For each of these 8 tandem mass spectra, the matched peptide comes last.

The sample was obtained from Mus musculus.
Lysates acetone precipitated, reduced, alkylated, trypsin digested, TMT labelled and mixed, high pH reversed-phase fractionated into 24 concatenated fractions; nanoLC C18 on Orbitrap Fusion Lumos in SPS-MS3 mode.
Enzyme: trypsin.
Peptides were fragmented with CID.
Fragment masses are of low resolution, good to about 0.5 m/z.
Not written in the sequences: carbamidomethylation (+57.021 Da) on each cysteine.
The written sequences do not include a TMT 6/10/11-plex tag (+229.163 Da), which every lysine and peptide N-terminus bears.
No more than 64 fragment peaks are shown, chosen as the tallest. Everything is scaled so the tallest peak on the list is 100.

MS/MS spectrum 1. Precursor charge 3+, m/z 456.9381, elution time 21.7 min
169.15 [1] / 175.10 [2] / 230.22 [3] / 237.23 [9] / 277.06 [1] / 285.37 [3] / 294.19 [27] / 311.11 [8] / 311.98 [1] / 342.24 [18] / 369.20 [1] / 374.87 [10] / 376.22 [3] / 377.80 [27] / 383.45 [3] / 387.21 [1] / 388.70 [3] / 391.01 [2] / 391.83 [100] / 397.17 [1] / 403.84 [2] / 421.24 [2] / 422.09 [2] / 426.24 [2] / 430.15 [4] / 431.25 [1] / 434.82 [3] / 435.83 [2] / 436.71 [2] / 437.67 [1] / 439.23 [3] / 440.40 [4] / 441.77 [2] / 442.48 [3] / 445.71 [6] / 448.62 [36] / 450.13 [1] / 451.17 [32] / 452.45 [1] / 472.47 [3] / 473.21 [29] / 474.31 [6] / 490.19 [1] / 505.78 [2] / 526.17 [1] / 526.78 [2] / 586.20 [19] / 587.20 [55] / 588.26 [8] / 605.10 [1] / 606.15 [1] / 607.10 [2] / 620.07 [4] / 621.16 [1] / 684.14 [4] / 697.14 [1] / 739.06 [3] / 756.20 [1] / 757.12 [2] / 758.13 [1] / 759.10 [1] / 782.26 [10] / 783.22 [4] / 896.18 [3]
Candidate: NNQPVNPK [probable]
Labelled peaks:
169.15 [1] <?> / 175.10 [2] <?> / 230.22 [3] <?> / 237.23 [9] <y2++> / 277.06 [1] <?> / 285.37 [3] <?> / 294.19 [27] <y3++> / 311.11 [8] <?> / 311.98 [1] <?> / 342.24 [18] <b4++> / 369.20 [1] <?> / 374.87 [10] <?> / 376.22 [3] <y1> / 377.80 [27] <?> / 383.45 [3] <?> / 387.21 [1] <?> / 388.70 [3] <?> / 391.01 [2] <?> / 391.83 [100] <b5++> / 397.17 [1] <?> / 403.84 [2] <?> / 421.24 [2] <?> / 422.09 [2] <?> / 426.24 [2] <?> / 430.15 [4] <a2> / 431.25 [1] <?> / 434.82 [3] <?> / 435.83 [2] <?> / 436.71 [2] <?> / 437.67 [1] <?> / 439.23 [3] <?> / 440.40 [4] <?> / 441.77 [2] <?> / 442.48 [3] <?> / 445.71 [6] <?> / 448.62 [36] <b6++> / 450.13 [1] <?> / 451.17 [32] <parent-H2O+++> / 452.45 [1] <?> / 472.47 [3] <?> / 473.21 [29] <y2> / 474.31 [6] <y2 isotope> / 490.19 [1] <?> / 505.78 [2] <?> / 526.17 [1] <?> / 526.78 [2] <?> / 586.20 [19] <b3> / 587.20 [55] <y3> / 588.26 [8] <y3 isotope> / 605.10 [1] <?> / 606.15 [1] <?> / 607.10 [2] <?> / 620.07 [4] <?> / 621.16 [1] <?> / 684.14 [4] <?> / 697.14 [1] <?> / 739.06 [3] <?> / 756.20 [1] <?> / 757.12 [2] <?> / 758.13 [1] <?> / 759.10 [1] <?> / 782.26 [10] <b5> / 783.22 [4] <?> / 896.18 [3] <?>

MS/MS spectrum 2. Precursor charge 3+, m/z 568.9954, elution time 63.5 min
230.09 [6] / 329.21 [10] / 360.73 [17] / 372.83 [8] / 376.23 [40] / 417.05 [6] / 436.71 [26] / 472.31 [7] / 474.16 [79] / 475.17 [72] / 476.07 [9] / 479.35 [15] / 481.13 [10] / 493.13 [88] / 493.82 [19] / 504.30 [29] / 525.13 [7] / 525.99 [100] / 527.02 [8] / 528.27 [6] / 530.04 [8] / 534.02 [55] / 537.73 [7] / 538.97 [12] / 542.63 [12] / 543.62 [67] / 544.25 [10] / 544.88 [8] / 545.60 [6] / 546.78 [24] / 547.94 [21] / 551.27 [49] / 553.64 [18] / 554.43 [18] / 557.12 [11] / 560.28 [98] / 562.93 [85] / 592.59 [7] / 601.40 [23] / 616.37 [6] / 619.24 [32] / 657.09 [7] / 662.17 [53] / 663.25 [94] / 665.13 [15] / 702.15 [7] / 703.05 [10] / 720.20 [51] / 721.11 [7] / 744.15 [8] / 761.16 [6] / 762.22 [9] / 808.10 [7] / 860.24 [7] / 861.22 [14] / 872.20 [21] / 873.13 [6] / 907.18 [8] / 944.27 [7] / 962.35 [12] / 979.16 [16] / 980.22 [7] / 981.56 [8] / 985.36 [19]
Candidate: LCLQQITDQK [secure]
Labelled peaks:
230.09 [6] <?> / 329.21 [10] <?> / 360.73 [17] <y4++> / 372.83 [8] <?> / 376.23 [40] <y1> / 417.05 [6] <y5++> / 436.71 [26] <b5++> / 472.31 [7] <y6-H2O++> / 474.16 [79] <?> / 475.17 [72] <?> / 476.07 [9] <?> / 479.35 [15] <?> / 481.13 [10] <y6++> / 493.13 [88] <b6++> / 493.82 [19] <?> / 504.30 [29] <y2> / 525.13 [7] <?> / 525.99 [100] <?> / 527.02 [8] <?> / 528.27 [6] <?> / 530.04 [8] <?> / 534.02 [55] <?> / 537.73 [7] <?> / 538.97 [12] <?> / 542.63 [12] <?> / 543.62 [67] <b7++> / 544.25 [10] <?> / 544.88 [8] <?> / 545.60 [6] <?> / 546.78 [24] <?> / 547.94 [21] <?> / 551.27 [49] <?> / 553.64 [18] <?> / 554.43 [18] <?> / 557.12 [11] <?> / 560.28 [98] <?> / 562.93 [85] <parent-H2O+++> / 592.59 [7] <?> / 601.40 [23] <b8++> / 616.37 [6] <b3> / 619.24 [32] <y3> / 657.09 [7] <?> / 662.17 [53] <?> / 663.25 [94] <?> / 665.13 [15] <b9++> / 702.15 [7] <?> / 703.05 [10] <?> / 720.20 [51] <y4> / 721.11 [7] <y4 isotope> / 744.15 [8] <b4> / 761.16 [6] <?> / 762.22 [9] <?> / 808.10 [7] <?> / 860.24 [7] <?> / 861.22 [14] <?> / 872.20 [21] <b5> / 873.13 [6] <b5 isotope> / 907.18 [8] <?> / 944.27 [7] <?> / 962.35 [12] <?> / 979.16 [16] <?> / 980.22 [7] <?> / 981.56 [8] <?> / 985.36 [19] <b6>

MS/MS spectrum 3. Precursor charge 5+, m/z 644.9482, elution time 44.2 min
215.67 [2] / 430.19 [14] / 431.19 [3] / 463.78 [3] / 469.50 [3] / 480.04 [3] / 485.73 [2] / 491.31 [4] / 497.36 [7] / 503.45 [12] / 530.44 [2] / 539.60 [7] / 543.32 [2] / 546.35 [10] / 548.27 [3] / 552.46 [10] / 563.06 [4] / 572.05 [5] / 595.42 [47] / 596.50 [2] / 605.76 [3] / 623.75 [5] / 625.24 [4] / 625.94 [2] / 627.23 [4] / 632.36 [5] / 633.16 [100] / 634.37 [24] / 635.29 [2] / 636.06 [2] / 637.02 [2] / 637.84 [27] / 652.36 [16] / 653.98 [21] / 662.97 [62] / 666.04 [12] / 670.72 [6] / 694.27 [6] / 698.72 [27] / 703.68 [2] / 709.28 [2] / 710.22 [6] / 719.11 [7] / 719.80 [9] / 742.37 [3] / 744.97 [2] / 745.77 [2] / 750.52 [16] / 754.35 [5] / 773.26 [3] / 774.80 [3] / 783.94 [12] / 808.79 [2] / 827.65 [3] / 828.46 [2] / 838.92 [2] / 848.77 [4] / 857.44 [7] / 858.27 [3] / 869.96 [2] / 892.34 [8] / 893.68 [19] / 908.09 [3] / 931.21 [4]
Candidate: HKPGAVQETTFELGGDVHSGTALPASR [probable]
Labelled peaks:
215.67 [2] <?> / 430.19 [14] <y4> / 431.19 [3] <y4 isotope> / 463.78 [3] <?> / 469.50 [3] <?> / 480.04 [3] <?> / 485.73 [2] <?> / 491.31 [4] <?> / 497.36 [7] <?> / 503.45 [12] <?> / 530.44 [2] <?> / 539.60 [7] <?> / 543.32 [2] <y5> / 546.35 [10] <?> / 548.27 [3] <?> / 552.46 [10] <?> / 563.06 [4] <?> / 572.05 [5] <?> / 595.42 [47] <?> / 596.50 [2] <?> / 605.76 [3] <?> / 623.75 [5] <?> / 625.24 [4] <?> / 625.94 [2] <?> / 627.23 [4] <?> / 632.36 [5] <?> / 633.16 [100] <b13+++> / 634.37 [24] <?> / 635.29 [2] <?> / 636.06 [2] <?> / 637.02 [2] <?> / 637.84 [27] <?> / 652.36 [16] <b14+++> / 653.98 [21] <?> / 662.97 [62] <y14++> / 666.04 [12] <?> / 670.72 [6] <?> / 694.27 [6] <?> / 698.72 [27] <?> / 703.68 [2] <?> / 709.28 [2] <?> / 710.22 [6] <?> / 719.11 [7] <?> / 719.80 [9] <y15++> / 742.37 [3] <?> / 744.97 [2] <?> / 745.77 [2] <?> / 750.52 [16] <?> / 754.35 [5] <?> / 773.26 [3] <?> / 774.80 [3] <?> / 783.94 [12] <y16++> / 808.79 [2] <?> / 827.65 [3] <?> / 828.46 [2] <?> / 838.92 [2] <?> / 848.77 [4] <?> / 857.44 [7] <y17++> / 858.27 [3] <?> / 869.96 [2] <?> / 892.34 [8] <b12++> / 893.68 [19] <b22+++> / 908.09 [3] <y18++> / 931.21 [4] <?>

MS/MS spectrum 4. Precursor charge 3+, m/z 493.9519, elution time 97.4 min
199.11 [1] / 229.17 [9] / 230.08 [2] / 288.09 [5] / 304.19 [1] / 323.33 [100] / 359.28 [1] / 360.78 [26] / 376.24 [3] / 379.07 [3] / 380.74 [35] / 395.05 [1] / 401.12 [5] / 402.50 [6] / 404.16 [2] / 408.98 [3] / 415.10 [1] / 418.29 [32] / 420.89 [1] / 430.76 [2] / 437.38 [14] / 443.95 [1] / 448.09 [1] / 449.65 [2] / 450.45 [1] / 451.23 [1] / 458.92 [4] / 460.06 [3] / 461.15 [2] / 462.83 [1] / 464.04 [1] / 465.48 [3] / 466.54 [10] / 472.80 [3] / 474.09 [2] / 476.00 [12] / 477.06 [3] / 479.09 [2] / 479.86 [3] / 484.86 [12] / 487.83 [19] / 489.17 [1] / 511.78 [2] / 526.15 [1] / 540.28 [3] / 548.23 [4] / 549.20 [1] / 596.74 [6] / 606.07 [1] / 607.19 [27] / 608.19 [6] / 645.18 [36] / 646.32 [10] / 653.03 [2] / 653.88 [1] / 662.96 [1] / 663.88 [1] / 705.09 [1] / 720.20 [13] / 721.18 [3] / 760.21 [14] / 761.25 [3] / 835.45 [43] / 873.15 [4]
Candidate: ETFLDPFILR [secure]
Labelled peaks:
199.11 [1] <?> / 229.17 [9] <?> / 230.08 [2] <?> / 288.09 [5] <y2> / 304.19 [1] <?> / 323.33 [100] <y5++> / 359.28 [1] <?> / 360.78 [26] <b4++> / 376.24 [3] <?> / 379.07 [3] <?> / 380.74 [35] <y6++> / 395.05 [1] <?> / 401.12 [5] <y3> / 402.50 [6] <?> / 404.16 [2] <?> / 408.98 [3] <?> / 415.10 [1] <?> / 418.29 [32] <b5++> / 420.89 [1] <?> / 430.76 [2] <?> / 437.38 [14] <y7++> / 443.95 [1] <?> / 448.09 [1] <?> / 449.65 [2] <?> / 450.45 [1] <?> / 451.23 [1] <?> / 458.92 [4] <?> / 460.06 [3] <?> / 461.15 [2] <?> / 462.83 [1] <?> / 464.04 [1] <?> / 465.48 [3] <?> / 466.54 [10] <b6++> / 472.80 [3] <?> / 474.09 [2] <?> / 476.00 [12] <?> / 477.06 [3] <?> / 479.09 [2] <?> / 479.86 [3] <?> / 484.86 [12] <?> / 487.83 [19] <parent-H2O+++> / 489.17 [1] <?> / 511.78 [2] <?> / 526.15 [1] <?> / 540.28 [3] <b7++> / 548.23 [4] <y4> / 549.20 [1] <y4 isotope> / 596.74 [6] <b8++> / 606.07 [1] <?> / 607.19 [27] <b3> / 608.19 [6] <b3 isotope> / 645.18 [36] <y5> / 646.32 [10] <y5 isotope> / 653.03 [2] <?> / 653.88 [1] <?> / 662.96 [1] <?> / 663.88 [1] <?> / 705.09 [1] <?> / 720.20 [13] <b4> / 721.18 [3] <b4 isotope> / 760.21 [14] <y6> / 761.25 [3] <y6 isotope> / 835.45 [43] <b5> / 873.15 [4] <?>

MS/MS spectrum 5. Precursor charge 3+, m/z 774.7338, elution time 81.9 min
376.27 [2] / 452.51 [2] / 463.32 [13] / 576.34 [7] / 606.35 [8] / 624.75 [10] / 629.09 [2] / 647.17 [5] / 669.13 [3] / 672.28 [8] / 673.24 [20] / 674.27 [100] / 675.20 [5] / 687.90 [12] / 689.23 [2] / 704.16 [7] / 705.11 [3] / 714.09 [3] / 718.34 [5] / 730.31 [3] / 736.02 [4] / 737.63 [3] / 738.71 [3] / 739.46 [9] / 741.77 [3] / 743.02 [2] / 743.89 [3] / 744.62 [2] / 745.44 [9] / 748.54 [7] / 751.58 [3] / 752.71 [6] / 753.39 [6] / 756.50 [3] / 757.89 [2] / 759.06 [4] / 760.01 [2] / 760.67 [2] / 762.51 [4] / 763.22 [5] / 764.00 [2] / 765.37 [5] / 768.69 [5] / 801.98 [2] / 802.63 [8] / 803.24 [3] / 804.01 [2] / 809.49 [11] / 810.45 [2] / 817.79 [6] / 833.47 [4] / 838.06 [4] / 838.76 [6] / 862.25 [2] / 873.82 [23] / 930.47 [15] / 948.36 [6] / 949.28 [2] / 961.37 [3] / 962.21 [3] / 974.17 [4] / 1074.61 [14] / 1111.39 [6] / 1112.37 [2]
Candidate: DVEDSSVIHYDDAAISK [secure]
Labelled peaks:
376.27 [2] <y1> / 452.51 [2] <?> / 463.32 [13] <y2> / 576.34 [7] <y3> / 606.35 [8] <b9++> / 624.75 [10] <y9++> / 629.09 [2] <?> / 647.17 [5] <?> / 669.13 [3] <?> / 672.28 [8] <y10-H2O++> / 673.24 [20] <?> / 674.27 [100] <?> / 675.20 [5] <?> / 687.90 [12] <b10++> / 689.23 [2] <?> / 704.16 [7] <?> / 705.11 [3] <?> / 714.09 [3] <?> / 718.34 [5] <y5> / 730.31 [3] <?> / 736.02 [4] <?> / 737.63 [3] <?> / 738.71 [3] <?> / 739.46 [9] <?> / 741.77 [3] <?> / 743.02 [2] <?> / 743.89 [3] <?> / 744.62 [2] <?> / 745.44 [9] <b11++> / 748.54 [7] <?> / 751.58 [3] <?> / 752.71 [6] <?> / 753.39 [6] <?> / 756.50 [3] <?> / 757.89 [2] <?> / 759.06 [4] <?> / 760.01 [2] <?> / 760.67 [2] <?> / 762.51 [4] <?> / 763.22 [5] <?> / 764.00 [2] <?> / 765.37 [5] <?> / 768.69 [5] <?> / 801.98 [2] <?> / 802.63 [8] <?> / 803.24 [3] <?> / 804.01 [2] <?> / 809.49 [11] <?> / 810.45 [2] <?> / 817.79 [6] <?> / 833.47 [4] <y6> / 838.06 [4] <?> / 838.76 [6] <?> / 862.25 [2] <b6> / 873.82 [23] <b14++> / 930.47 [15] <b15++ or y7-H2O> / 948.36 [6] <y7> / 949.28 [2] <y7 isotope> / 961.37 [3] <b7> / 962.21 [3] <?> / 974.17 [4] <?> / 1074.61 [14] <b8> / 1111.39 [6] <y8> / 1112.37 [2] <y8 isotope>

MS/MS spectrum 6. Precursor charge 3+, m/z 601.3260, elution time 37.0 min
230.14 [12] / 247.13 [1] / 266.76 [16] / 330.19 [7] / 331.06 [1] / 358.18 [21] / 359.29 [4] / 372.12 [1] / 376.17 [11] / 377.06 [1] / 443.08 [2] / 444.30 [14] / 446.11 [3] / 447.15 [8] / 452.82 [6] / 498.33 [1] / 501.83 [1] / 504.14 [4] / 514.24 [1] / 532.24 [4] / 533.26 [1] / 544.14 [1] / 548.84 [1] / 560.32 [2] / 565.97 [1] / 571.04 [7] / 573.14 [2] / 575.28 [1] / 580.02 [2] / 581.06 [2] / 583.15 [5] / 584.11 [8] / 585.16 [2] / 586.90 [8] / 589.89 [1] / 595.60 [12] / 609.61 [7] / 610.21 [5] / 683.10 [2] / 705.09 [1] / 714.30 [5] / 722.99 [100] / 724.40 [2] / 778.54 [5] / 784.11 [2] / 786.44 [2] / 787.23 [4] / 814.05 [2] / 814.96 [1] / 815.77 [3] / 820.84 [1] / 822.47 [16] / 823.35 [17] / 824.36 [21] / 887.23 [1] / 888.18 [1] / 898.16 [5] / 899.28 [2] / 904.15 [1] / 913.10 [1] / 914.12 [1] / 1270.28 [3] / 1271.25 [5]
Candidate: QPEVTNPCDRK [secure]
Labelled peaks:
230.14 [12] <?> / 247.13 [1] <?> / 266.76 [16] <y2++> / 330.19 [7] <a1> / 331.06 [1] <?> / 358.18 [21] <b1 or y1-H2O> / 359.29 [4] <?> / 372.12 [1] <?> / 376.17 [11] <y1> / 377.06 [1] <y1 isotope> / 443.08 [2] <?> / 444.30 [14] <?> / 446.11 [3] <?> / 447.15 [8] <?> / 452.82 [6] <y5++> / 498.33 [1] <?> / 501.83 [1] <?> / 504.14 [4] <?> / 514.24 [1] <?> / 532.24 [4] <y2> / 533.26 [1] <y2 isotope> / 544.14 [1] <?> / 548.84 [1] <?> / 560.32 [2] <y7++> / 565.97 [1] <?> / 571.04 [7] <?> / 573.14 [2] <?> / 575.28 [1] <?> / 580.02 [2] <?> / 581.06 [2] <?> / 583.15 [5] <?> / 584.11 [8] <b3> / 585.16 [2] <b3 isotope> / 586.90 [8] <?> / 589.89 [1] <?> / 595.60 [12] <parent-H2O+++> / 609.61 [7] <y8++> / 610.21 [5] <?> / 683.10 [2] <b4> / 705.09 [1] <?> / 714.30 [5] <?> / 722.99 [100] <y10++> / 724.40 [2] <?> / 778.54 [5] <?> / 784.11 [2] <?> / 786.44 [2] <?> / 787.23 [4] <?> / 814.05 [2] <?> / 814.96 [1] <?> / 815.77 [3] <?> / 820.84 [1] <?> / 822.47 [16] <?> / 823.35 [17] <?> / 824.36 [21] <?> / 887.23 [1] <?> / 888.18 [1] <?> / 898.16 [5] <b6> / 899.28 [2] <b6 isotope> / 904.15 [1] <?> / 913.10 [1] <?> / 914.12 [1] <?> / 1270.28 [3] <b9> / 1271.25 [5] <?>

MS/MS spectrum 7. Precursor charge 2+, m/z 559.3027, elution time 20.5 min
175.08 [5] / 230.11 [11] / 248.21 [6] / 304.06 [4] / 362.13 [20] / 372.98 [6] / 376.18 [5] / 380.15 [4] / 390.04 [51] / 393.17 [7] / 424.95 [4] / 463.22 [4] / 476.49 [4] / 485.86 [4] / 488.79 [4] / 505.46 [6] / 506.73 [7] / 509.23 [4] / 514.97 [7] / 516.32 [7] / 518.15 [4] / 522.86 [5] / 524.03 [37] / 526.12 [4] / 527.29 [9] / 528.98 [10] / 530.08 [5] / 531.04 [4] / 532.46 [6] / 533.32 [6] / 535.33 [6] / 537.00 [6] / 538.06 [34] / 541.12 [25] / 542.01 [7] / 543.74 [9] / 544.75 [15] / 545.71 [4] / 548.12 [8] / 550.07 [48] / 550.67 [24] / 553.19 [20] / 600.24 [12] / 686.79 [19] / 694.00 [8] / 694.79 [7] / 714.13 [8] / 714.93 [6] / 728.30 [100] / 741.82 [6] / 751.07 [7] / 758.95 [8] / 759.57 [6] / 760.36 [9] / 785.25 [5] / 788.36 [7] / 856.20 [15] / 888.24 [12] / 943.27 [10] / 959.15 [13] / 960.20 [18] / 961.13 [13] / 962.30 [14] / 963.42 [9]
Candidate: CPLQGASR [probable]
Labelled peaks:
175.08 [5] <y1> / 230.11 [11] <?> / 248.21 [6] <?> / 304.06 [4] <?> / 362.13 [20] <a1> / 372.98 [6] <y4-NH3> / 376.18 [5] <?> / 380.15 [4] <?> / 390.04 [51] <y4 or b1> / 393.17 [7] <?> / 424.95 [4] <?> / 463.22 [4] <?> / 476.49 [4] <?> / 485.86 [4] <?> / 488.79 [4] <?> / 505.46 [6] <?> / 506.73 [7] <?> / 509.23 [4] <?> / 514.97 [7] <?> / 516.32 [7] <?> / 518.15 [4] <y5> / 522.86 [5] <?> / 524.03 [37] <?> / 526.12 [4] <?> / 527.29 [9] <?> / 528.98 [10] <?> / 530.08 [5] <?> / 531.04 [4] <?> / 532.46 [6] <?> / 533.32 [6] <?> / 535.33 [6] <?> / 537.00 [6] <?> / 538.06 [34] <?> / 541.12 [25] <?> / 542.01 [7] <?> / 543.74 [9] <?> / 544.75 [15] <?> / 545.71 [4] <?> / 548.12 [8] <?> / 550.07 [48] <parent-H2O++> / 550.67 [24] <?> / 553.19 [20] <?> / 600.24 [12] <b3> / 686.79 [19] <?> / 694.00 [8] <?> / 694.79 [7] <?> / 714.13 [8] <?> / 714.93 [6] <?> / 728.30 [100] <y7> / 741.82 [6] <?> / 751.07 [7] <?> / 758.95 [8] <?> / 759.57 [6] <?> / 760.36 [9] <?> / 785.25 [5] <b5> / 788.36 [7] <?> / 856.20 [15] <b6> / 888.24 [12] <?> / 943.27 [10] <b7> / 959.15 [13] <?> / 960.20 [18] <?> / 961.13 [13] <?> / 962.30 [14] <?> / 963.42 [9] <?>

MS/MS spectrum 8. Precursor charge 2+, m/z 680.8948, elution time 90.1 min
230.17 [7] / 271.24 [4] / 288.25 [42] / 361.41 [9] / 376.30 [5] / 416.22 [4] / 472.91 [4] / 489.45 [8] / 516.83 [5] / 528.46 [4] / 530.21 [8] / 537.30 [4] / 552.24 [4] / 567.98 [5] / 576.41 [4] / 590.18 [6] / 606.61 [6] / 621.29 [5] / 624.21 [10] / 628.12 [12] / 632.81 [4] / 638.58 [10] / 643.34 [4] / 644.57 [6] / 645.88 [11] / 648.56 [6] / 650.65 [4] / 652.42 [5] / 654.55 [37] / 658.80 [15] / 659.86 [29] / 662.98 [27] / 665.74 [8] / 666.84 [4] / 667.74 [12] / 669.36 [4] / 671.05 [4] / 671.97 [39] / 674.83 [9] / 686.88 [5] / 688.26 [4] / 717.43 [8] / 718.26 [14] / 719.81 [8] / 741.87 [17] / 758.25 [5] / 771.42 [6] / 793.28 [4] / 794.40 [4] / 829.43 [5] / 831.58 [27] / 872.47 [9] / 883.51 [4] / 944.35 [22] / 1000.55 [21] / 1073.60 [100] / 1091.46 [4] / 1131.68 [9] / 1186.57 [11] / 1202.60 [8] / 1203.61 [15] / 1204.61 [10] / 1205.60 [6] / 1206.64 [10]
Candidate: MQTQLLELR [secure]
Labelled peaks:
230.17 [7] <?> / 271.24 [4] <y2-NH3> / 288.25 [42] <y2> / 361.41 [9] <b1> / 376.30 [5] <?> / 416.22 [4] <?> / 472.91 [4] <?> / 489.45 [8] <b2> / 516.83 [5] <?> / 528.46 [4] <?> / 530.21 [8] <y4> / 537.30 [4] <?> / 552.24 [4] <?> / 567.98 [5] <?> / 576.41 [4] <?> / 590.18 [6] <b3> / 606.61 [6] <?> / 621.29 [5] <?> / 624.21 [10] <?> / 628.12 [12] <?> / 632.81 [4] <?> / 638.58 [10] <?> / 643.34 [4] <y5> / 644.57 [6] <?> / 645.88 [11] <?> / 648.56 [6] <?> / 650.65 [4] <?> / 652.42 [5] <?> / 654.55 [37] <?> / 658.80 [15] <?> / 659.86 [29] <?> / 662.98 [27] <?> / 665.74 [8] <?> / 666.84 [4] <?> / 667.74 [12] <?> / 669.36 [4] <?> / 671.05 [4] <?> / 671.97 [39] <parent-H2O++> / 674.83 [9] <?> / 686.88 [5] <?> / 688.26 [4] <?> / 717.43 [8] <?> / 718.26 [14] <b4> / 719.81 [8] <?> / 741.87 [17] <?> / 758.25 [5] <?> / 771.42 [6] <y6> / 793.28 [4] <?> / 794.40 [4] <?> / 829.43 [5] <?> / 831.58 [27] <b5> / 872.47 [9] <y7> / 883.51 [4] <?> / 944.35 [22] <b6> / 1000.55 [21] <y8> / 1073.60 [100] <b7> / 1091.46 [4] <?> / 1131.68 [9] <?> / 1186.57 [11] <b8> / 1202.60 [8] <?> / 1203.61 [15] <?> / 1204.61 [10] <?> / 1205.60 [6] <?> / 1206.64 [10] <?>